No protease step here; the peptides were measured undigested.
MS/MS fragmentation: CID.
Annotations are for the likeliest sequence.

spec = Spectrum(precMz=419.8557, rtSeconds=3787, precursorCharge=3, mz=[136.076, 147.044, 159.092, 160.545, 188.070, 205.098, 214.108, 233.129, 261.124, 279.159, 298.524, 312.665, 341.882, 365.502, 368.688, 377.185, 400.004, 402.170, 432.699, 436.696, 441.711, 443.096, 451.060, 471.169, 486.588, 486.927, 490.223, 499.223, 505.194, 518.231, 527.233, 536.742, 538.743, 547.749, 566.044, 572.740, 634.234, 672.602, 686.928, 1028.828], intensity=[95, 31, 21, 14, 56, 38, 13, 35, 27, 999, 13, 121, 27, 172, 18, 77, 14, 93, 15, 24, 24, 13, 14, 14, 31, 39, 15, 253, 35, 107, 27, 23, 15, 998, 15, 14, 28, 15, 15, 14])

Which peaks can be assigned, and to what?
- 205.098: y1 +W
- 312.665: y5(2+)
- 377.185: y6(2+) +E
- 441.711: y7(2+) +E
- 499.223: y8(2+) +D
- 547.749: y9(2+) +P
- 365.502: y9(3+)
- 261.124: b2 +YP
- 505.194: b4 +DE
- 634.234: b5 +E
- 527.233: b9(2+)
- 432.699: y7-H2O(2+)
- 490.223: y8-H2O(2+)
- 538.743: y9-H2O(2+)
- 518.231: b9-H2O(2+)
- 233.129: a2
- 136.076: Imm-Y
- 159.092: Imm-W

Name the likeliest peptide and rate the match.
YPDEEGPKHW
Match confidence: 99%